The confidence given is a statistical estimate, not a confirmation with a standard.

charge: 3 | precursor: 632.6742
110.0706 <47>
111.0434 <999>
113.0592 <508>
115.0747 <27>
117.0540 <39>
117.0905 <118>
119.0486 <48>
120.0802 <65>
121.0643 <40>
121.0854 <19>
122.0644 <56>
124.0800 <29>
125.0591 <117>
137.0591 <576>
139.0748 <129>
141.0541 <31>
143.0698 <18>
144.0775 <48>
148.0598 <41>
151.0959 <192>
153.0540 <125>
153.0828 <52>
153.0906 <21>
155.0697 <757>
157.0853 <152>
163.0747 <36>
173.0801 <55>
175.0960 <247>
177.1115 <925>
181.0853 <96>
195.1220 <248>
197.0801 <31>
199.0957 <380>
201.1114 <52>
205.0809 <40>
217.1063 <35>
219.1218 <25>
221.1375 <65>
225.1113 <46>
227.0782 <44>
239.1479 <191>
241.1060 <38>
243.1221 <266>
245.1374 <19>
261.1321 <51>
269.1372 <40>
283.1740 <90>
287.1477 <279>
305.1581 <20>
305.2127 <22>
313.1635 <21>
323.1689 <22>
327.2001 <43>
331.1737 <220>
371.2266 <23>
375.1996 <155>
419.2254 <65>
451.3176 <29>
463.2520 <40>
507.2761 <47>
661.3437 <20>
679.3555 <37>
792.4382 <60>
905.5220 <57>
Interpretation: [TMTpro]-ETGSILIEQMTIAGE
P(correct): 0.90
Could also be: nothing close
Modified residues: a TMTpro tag on the N-terminus; Monoisotopic mass: 1894.9882 Da; Backbone bonds with an ion: 5 of 14; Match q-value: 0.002; Order not shown by the fragments: E1-S4, I7-A13
Explained peaks: y1 148.0598; y2 205.0809; b4 679.3555; b5 792.4382; b6 905.5220; b4-H2O 661.3437; whole tag 305.2127

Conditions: The digest was prepared with trypsin. The measurements were made on Orbitrap Exploris 480. Fragment peaks have been charge-reduced to 1+ wherever their charge could be determined.